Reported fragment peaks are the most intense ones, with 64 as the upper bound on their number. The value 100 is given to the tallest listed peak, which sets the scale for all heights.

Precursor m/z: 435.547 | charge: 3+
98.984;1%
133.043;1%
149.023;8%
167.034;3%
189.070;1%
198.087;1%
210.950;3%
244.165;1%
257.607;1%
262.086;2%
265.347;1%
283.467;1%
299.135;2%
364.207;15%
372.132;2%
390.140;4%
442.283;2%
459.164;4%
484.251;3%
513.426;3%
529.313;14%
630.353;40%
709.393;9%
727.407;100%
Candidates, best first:
* C[Carbamidomethyl]TQSTPTERPK - 0.99
Calculated monoisotopic mass: 1303.6190 Da; Intensity explained: 87%; Observed mass: 1303.619 Da; Order not shown by the fragments: C1-T2, S4-T5, E8-R9, P10-K11
Peak annotations:
98.984;1% ?
133.043;1% a1
149.023;8% ?
167.034;3% ?
189.070;1% ?
198.087;1% ?
210.950;3% ?
244.165;1% y2
257.607;1% ?
262.086;2% b2
265.347;1% ?
283.467;1% ?
299.135;2% ?
364.207;15% y6^2+
372.132;2% b3-H2O
390.140;4% b3
442.283;2% ?
459.164;4% b4-H2O
484.251;3% internal PTER
513.426;3% ?
529.313;14% y4
630.353;40% y5
709.393;9% y6-H2O
727.407;100% y6

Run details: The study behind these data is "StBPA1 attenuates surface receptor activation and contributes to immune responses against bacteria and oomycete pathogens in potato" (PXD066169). organism=Solanum tuberosum. Recorded for this sample: material: recombinant protein (GST-StBPA) in vitro kinase reaction; treatment: MBP-StBAK1 kinase domain. Cleavage enzyme: trypsin. Instrument: Q Exactive.